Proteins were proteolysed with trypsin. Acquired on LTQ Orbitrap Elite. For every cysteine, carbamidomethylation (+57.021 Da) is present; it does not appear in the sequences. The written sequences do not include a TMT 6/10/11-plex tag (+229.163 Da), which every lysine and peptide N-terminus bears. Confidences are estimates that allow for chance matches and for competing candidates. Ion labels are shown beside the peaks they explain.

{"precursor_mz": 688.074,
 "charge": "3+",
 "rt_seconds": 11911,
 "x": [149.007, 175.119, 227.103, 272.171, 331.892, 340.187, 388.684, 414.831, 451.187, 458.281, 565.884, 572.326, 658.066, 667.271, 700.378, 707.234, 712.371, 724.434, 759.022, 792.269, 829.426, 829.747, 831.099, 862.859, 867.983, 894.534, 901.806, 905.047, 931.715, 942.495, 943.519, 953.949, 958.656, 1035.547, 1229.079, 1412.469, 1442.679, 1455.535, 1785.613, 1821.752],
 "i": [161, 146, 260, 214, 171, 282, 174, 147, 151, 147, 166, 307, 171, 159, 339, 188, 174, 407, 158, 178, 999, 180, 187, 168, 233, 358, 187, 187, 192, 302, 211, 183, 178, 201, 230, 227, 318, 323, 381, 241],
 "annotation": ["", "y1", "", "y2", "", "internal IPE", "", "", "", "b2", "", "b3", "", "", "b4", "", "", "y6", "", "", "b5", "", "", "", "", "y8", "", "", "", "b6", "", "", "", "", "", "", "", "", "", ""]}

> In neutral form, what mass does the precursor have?
Neutral mass: 2061.200 Da; formula: (m/z − 1.00728) × 3.

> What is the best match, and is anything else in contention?
DINQELLLGIPELLPR (high)

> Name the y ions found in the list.
y1, y2, y6 and y8.

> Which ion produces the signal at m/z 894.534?
The identity of the m/z 894.534 peak is y8: the last 8 residues (GIPELLPR), charge 1+.

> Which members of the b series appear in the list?
b2, b3, b4, b5 and b6.